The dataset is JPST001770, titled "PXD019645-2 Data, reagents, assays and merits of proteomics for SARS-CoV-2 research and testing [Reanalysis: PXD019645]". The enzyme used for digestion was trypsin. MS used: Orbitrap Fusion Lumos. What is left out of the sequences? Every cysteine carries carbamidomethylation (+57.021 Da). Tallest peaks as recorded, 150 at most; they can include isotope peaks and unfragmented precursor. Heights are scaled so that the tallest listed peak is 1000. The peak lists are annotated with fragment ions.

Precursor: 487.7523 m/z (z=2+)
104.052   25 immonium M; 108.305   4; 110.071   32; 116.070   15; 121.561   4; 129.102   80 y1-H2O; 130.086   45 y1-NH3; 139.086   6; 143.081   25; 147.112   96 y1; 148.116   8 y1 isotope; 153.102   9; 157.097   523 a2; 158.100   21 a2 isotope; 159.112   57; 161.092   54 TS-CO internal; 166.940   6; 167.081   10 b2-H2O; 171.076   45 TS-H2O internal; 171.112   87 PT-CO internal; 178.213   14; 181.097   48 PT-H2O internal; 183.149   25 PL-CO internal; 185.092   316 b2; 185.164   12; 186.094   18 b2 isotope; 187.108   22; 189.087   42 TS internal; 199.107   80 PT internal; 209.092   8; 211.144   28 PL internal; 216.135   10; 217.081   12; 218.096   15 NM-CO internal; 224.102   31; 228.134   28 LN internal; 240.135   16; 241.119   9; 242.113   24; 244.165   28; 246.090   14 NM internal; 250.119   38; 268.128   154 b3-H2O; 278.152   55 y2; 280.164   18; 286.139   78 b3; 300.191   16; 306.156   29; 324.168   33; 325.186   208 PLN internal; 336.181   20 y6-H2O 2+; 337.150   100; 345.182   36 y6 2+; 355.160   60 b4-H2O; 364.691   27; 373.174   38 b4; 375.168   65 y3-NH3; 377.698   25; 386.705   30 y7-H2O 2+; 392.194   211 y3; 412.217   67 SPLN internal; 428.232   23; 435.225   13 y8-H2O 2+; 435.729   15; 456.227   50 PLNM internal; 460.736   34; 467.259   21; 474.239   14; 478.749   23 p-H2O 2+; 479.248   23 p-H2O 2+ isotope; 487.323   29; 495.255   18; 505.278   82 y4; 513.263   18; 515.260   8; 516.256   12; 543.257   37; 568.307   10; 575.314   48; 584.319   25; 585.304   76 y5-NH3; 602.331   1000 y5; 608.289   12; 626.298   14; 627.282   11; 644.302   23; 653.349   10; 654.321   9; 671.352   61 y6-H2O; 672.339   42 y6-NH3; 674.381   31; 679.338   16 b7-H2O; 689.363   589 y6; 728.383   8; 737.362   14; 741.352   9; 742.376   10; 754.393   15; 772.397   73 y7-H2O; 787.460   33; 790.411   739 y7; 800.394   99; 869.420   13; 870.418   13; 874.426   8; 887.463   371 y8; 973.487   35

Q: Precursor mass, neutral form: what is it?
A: The m/z less the proton mass (1.00728), all multiplied by 2, is 973.490 Da.

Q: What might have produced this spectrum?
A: SPTSPLNMK
Certainty: 99%